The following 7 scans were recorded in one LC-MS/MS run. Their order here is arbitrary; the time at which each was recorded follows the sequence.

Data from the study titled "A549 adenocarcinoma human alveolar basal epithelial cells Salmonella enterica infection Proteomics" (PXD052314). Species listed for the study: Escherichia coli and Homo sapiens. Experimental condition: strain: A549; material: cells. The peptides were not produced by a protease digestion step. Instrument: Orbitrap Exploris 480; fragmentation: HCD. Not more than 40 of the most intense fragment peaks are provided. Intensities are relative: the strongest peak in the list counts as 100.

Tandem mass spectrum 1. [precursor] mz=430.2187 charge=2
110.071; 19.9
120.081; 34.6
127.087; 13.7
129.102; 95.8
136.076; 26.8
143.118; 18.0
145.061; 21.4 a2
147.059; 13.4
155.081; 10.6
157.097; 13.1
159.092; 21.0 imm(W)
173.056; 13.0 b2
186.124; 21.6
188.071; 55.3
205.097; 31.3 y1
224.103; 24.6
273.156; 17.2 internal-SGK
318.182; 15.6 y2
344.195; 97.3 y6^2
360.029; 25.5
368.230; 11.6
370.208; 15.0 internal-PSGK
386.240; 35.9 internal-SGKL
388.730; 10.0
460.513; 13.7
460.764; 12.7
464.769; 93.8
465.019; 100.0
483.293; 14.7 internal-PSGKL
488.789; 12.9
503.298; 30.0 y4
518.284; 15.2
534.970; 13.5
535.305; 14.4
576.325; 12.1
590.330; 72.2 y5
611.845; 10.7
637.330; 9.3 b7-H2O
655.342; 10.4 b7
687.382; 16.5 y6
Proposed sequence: DGPSGKLW (prob. 99%)
Retention time: 45.1 min

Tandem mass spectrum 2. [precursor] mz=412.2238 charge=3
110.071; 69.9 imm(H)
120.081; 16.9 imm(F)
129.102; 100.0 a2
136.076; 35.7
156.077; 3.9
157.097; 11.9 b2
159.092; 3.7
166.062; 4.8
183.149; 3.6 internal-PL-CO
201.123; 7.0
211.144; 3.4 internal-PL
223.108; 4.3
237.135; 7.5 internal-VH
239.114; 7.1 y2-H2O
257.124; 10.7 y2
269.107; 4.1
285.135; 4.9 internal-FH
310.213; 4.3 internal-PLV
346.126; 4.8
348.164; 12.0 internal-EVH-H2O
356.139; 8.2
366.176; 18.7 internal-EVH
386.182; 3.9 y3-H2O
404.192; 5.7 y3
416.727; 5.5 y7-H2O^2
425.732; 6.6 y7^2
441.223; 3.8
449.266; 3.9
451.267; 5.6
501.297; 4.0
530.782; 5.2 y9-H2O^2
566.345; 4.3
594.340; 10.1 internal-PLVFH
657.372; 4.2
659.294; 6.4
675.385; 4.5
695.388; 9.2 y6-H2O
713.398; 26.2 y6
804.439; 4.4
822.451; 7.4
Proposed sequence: GVEVHPLVFHT (prob. 99%)
Retention time: 52.8 min

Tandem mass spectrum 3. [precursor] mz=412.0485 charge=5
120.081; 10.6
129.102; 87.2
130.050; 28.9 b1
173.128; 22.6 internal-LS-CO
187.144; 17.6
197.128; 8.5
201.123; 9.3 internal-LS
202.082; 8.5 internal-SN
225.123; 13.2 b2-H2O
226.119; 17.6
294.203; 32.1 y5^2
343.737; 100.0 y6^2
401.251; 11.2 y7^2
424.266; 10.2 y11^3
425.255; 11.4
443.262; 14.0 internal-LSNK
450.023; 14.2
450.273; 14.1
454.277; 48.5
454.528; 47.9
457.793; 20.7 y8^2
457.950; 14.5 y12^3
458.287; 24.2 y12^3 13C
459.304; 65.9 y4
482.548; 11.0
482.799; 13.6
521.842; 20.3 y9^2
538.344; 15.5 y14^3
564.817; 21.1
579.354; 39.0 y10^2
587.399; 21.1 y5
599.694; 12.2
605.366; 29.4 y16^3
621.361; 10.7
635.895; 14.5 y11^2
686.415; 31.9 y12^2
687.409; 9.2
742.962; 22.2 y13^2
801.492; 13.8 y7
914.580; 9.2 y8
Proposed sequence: (ac)-SLSNKLTLDKLDVKGKRV (prob. 99%)
Retention time: 48.9 min

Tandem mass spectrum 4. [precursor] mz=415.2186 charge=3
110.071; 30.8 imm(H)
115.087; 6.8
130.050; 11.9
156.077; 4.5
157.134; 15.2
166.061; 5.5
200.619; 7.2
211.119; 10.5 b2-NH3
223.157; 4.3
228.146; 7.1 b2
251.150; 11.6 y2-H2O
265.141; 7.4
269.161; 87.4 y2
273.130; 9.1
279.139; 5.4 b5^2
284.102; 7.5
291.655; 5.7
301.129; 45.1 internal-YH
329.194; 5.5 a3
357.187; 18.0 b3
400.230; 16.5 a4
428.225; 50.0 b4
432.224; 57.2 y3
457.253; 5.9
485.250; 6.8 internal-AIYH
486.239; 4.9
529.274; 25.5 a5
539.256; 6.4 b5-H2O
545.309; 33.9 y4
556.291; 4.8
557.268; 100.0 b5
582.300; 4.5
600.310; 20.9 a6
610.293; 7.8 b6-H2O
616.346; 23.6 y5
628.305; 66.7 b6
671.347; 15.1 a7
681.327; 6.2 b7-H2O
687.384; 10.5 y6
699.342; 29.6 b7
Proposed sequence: AREAEAAIYHL (prob. 99%)
Retention time: 42.2 min

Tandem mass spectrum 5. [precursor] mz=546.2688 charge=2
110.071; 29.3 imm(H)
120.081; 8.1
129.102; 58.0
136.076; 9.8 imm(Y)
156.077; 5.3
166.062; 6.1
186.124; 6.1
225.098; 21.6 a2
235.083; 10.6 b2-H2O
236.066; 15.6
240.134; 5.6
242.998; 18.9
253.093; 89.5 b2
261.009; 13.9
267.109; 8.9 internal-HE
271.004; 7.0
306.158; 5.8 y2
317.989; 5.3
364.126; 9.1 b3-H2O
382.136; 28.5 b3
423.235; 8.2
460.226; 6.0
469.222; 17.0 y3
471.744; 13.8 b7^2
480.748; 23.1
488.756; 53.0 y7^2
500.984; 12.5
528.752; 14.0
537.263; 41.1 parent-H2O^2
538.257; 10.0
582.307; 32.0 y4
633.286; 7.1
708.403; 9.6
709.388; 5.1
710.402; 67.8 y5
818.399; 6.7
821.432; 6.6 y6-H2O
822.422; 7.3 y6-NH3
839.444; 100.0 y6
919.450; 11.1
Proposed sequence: DHEKIYRM (prob. 99%)
Retention time: 22.4 min

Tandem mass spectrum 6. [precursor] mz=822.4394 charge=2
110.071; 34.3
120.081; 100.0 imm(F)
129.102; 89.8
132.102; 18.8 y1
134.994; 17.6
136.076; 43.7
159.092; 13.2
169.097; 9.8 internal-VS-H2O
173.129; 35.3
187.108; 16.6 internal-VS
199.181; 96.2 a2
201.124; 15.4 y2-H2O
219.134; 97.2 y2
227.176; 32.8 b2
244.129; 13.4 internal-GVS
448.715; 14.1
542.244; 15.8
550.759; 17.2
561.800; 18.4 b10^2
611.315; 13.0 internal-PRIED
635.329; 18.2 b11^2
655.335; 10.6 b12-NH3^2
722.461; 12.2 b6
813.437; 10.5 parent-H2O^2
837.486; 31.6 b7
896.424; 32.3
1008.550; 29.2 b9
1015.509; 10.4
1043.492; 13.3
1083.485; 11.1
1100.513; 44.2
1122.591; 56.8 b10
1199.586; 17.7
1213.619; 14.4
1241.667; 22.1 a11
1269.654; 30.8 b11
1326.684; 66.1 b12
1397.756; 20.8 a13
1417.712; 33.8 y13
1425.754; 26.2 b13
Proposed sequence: LIPRIEDGNNFGVSI (prob. 99%)
Retention time: 71.3 min

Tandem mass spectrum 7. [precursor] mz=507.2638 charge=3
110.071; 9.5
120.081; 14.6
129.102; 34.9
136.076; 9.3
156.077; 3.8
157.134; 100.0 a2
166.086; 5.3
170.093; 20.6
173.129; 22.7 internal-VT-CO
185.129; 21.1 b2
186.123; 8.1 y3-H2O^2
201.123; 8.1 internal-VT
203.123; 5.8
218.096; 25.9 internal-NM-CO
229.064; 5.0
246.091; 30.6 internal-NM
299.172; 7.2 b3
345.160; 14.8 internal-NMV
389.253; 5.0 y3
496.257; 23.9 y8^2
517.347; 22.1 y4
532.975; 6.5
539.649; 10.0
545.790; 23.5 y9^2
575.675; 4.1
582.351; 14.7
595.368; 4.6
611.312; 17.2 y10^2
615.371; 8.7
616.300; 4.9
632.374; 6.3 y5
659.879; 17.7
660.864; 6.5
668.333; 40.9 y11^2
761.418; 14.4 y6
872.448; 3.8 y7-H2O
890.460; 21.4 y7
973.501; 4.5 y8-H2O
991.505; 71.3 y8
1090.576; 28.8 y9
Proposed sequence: AINMVTEEDKRTL (prob. 99%)
Retention time: 40.2 min